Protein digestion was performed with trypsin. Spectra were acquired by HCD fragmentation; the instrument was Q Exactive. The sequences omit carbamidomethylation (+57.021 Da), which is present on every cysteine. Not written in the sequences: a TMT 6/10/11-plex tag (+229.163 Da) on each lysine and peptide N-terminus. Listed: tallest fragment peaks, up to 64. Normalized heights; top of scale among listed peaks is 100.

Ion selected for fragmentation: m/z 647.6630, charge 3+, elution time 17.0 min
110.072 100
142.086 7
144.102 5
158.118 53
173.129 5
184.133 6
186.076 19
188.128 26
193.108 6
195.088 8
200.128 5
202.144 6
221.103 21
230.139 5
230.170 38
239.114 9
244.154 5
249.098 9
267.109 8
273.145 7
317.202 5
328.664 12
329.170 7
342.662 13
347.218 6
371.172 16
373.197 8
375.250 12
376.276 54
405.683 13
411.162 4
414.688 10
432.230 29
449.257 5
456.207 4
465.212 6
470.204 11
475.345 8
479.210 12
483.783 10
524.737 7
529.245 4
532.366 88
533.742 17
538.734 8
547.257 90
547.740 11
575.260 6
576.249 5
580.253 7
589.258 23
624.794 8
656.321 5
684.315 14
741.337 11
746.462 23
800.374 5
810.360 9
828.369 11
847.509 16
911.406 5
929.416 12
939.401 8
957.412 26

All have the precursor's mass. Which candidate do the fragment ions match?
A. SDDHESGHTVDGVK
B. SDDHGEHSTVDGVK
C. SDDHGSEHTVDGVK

Best fit: C

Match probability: 99%
Explained peaks: 376.276 y1 +K; 475.345 y2 +V; 532.366 y3 +G; 746.462 y5 +VD; 847.509 y6 +T; 317.202 b1 +S; 432.230 b2 +D; 547.257 b3 +D; 684.315 b4 +H; 342.662 b4(2+); 741.337 b5 +G; 371.172 b5(2+); 828.369 b6 +S; 414.688 b6(2+); 957.412 b7 +E; 479.210 b7(2+); 547.740 b8(2+) +H; 483.783 y7-H2O(2+); 529.245 b3-H2O; 810.360 b6-H2O; 405.683 b6-H2O(2+); 939.401 b7-H2O; 470.204 b7-H2O(2+); 538.734 b8-H2O(2+); 589.258 b9-H2O(2+); 656.321 a4; 800.374 a6; 929.416 a7; 195.088 int(HG); 221.103 int(HT-H2O); 239.114 int(HT); 249.098 int(EH-H2O); 267.109 int(EH); 411.162 int(HGSE); 110.072 imm H; 230.170 cleaved tag